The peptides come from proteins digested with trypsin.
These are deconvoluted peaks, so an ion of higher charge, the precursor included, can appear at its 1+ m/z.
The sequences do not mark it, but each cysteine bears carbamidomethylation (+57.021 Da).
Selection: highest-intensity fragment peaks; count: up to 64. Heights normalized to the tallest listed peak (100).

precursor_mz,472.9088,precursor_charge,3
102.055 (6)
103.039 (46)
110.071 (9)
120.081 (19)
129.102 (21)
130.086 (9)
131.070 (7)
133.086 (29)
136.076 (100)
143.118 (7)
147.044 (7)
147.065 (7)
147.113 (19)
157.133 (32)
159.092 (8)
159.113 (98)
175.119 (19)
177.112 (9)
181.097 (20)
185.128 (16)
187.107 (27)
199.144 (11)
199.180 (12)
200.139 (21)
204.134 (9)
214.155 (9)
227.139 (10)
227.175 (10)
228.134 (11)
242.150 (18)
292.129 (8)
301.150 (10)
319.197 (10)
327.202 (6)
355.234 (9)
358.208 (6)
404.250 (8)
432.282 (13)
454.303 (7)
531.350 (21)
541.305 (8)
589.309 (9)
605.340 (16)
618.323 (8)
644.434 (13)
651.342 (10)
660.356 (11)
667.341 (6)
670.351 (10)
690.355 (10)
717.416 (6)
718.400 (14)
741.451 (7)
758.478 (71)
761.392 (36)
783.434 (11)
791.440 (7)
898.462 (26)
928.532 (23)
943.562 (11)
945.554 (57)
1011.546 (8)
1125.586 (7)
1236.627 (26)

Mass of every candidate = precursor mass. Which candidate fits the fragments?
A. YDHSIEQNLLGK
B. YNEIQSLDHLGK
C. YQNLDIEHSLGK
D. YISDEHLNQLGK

Candidate C, YQNLDIEHSLGK.

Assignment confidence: 99%
Matched peaks: 102.055: Imm-E, 110.071: Imm-H, 129.102: y1-H2O, 130.086: y1-NH3, 136.076: Imm-Y, 147.113: y1, 159.113: y3²⁺, 187.107: y2-NH3, 204.134: y2, 292.129: b2, 404.250: y4, 541.305: y5, 618.323: y11-H2O²⁺, 670.351: y6, 783.434: y7, 898.462: y8, 1011.546: y9, 1125.586: y10, 1236.627: y11-NH3